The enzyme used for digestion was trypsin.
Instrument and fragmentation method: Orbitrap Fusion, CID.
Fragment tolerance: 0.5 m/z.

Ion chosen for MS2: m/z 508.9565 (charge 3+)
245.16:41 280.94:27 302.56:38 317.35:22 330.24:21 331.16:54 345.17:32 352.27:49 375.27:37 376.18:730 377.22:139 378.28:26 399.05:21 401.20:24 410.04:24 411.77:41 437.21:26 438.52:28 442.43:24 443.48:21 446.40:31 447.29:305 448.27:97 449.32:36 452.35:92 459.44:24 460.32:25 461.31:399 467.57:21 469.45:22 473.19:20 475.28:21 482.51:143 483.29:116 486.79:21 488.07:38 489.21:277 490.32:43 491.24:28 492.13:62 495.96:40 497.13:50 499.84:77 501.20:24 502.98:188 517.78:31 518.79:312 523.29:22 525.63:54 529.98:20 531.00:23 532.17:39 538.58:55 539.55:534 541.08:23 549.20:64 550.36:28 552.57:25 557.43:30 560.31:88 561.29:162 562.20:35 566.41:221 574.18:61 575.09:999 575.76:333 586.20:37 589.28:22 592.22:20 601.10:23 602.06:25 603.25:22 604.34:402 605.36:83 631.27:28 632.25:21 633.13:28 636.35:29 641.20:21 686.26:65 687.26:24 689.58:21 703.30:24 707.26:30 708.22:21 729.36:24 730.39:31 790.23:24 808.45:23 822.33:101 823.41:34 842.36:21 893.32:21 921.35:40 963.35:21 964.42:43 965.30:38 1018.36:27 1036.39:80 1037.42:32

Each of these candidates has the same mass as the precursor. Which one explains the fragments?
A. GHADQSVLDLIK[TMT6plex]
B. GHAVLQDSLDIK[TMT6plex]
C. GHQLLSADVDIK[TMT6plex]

Option C. Match counts for b and y ions: 8 for A, 12 for B and 19 for C.

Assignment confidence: almost certain, 99%
What each peak is:
b11 2+	575.09
y1	376.18
y3	604.34
b9 2+	461.31
b10 2+	518.79
y2 or y7 2+	489.21
b11-H2O 2+	566.41
prec-H2O 3+	502.98
y1 M+1	377.22
b8	822.33
b9-H2O 2+	452.35
y3 M+1	605.36
b10	1036.39
b5	549.20
b9	921.35
b8 M+1	823.41
b10 M+1	1037.42
b7	707.26
b6	636.35
b5 M+1	550.36
y4	703.30